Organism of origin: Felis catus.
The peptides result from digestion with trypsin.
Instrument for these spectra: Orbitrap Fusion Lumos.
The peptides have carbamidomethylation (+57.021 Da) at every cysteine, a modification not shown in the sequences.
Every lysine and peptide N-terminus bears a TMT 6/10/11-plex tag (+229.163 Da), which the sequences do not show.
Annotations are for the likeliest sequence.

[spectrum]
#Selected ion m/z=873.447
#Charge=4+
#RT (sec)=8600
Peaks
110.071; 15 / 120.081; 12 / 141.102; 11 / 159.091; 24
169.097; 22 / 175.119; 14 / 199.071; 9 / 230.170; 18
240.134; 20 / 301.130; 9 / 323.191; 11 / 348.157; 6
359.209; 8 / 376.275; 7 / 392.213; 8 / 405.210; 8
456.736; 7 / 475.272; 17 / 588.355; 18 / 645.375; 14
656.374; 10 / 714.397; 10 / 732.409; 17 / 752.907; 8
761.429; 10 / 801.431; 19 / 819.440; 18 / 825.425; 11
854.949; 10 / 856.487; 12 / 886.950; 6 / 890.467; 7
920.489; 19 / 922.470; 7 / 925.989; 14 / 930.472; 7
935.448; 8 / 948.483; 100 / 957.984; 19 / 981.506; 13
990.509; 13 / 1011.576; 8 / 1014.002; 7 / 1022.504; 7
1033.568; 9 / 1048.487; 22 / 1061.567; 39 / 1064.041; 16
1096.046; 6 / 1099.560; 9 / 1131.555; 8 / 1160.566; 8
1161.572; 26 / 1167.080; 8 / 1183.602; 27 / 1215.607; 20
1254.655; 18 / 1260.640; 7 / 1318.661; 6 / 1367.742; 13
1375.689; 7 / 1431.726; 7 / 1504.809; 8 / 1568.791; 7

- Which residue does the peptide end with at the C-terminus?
  R (arginine).

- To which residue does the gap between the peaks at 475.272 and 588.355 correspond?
  The spacing comes out at 113.083. That corresponds to leucine or isoleucine (L/I), residue mass 113.084.

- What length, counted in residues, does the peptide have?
  Its length is 30 residues.

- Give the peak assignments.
  175.119: y1, 825.425: y6, 1318.661: y10, 1431.726: y11, 1568.791: y12, 886.950: y14++, 922.470: y15++, 957.984: y16++, 1022.504: y17++, 1096.046: y18++, 1131.555: y19++, 1167.080: y20++, 1215.607: y21++, 475.272: b3, 588.355: b4, 645.375: b5, 732.409: b6, 819.440: b7, 948.483: b8, 1061.567: b9, 761.429: y6-CH4SO, 1011.576: y8-CH4SO, 1254.655: y10-CH4SO, 1367.742: y11-CH4SO, 1504.809: y12-CH4SO, 854.949: y14-CH4SO++, 890.467: y15-CH4SO++, 925.989: y16-CH4SO++, 990.509: y17-CH4SO++, 1014.002: y17-NH3++, 1064.041: y18-CH4SO++, 1099.560: y19-CH4SO++, 1183.602: y21-CH4SO++, 714.397: b6-H2O, 801.431: b7-H2O, 930.472: b8-H2O, 920.489: a8, 1033.568: a9, 141.102: int(PA-CO), 169.097: int(PA), 240.134: int(PAA), 348.157: int(AFE), 110.071: imm H, 120.081: imm F, 230.170: intact tag

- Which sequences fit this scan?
  - SGTIGSSELPAAFEAAGFHLNEHLYNM(ox)IIR | confident